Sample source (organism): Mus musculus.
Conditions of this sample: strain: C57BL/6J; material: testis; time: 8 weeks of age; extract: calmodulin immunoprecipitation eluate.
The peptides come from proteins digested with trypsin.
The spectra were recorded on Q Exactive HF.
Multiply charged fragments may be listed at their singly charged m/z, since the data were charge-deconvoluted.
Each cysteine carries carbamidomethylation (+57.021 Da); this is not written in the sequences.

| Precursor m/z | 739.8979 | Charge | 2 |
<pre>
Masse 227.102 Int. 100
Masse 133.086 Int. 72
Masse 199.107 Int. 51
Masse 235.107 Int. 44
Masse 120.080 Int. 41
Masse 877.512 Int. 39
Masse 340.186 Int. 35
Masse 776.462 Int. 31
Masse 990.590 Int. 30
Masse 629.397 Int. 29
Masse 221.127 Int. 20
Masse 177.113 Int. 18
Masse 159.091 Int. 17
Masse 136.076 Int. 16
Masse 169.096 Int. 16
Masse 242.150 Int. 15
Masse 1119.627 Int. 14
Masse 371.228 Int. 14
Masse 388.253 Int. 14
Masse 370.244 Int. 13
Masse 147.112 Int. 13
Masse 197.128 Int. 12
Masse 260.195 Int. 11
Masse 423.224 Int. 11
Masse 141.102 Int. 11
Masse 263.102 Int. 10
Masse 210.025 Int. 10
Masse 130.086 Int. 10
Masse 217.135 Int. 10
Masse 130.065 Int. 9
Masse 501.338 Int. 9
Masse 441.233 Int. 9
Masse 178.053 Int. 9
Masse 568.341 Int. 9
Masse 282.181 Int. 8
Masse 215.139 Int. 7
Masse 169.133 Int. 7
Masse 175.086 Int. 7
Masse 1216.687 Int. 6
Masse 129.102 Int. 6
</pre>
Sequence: DFPELTFGAIQIK (0.99)
Modifications: none
Precursor mass error: -0.3 ppm
Matched intensity: 49%
Bond coverage: 10 of 12
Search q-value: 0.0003
Protein match: Protein disulfide-isomerase-like protein of the testis (Pdilt, Q9DAN1)
Protein positions: 194-206
Organism: Mus musculus
Precursor neutral mass: 1477.781 Da
Fragment ions: Imm-F (120.080) | y1-H2O (129.102) | y1-NH3 (130.086) | y1 (147.112) | a2 (235.107) | int GAI (242.150) | y2 (260.195) | b2 (263.102) | int PEL (340.186) | y3-H2O (370.244) | y3-NH3 (371.228) | y3 (388.253) | int PELT (441.233) | y4 (501.338) | y6 (629.397) | y7 (776.462) | y8 (877.512) | y9 (990.590) | y10 (1119.627) | y11 (1216.687)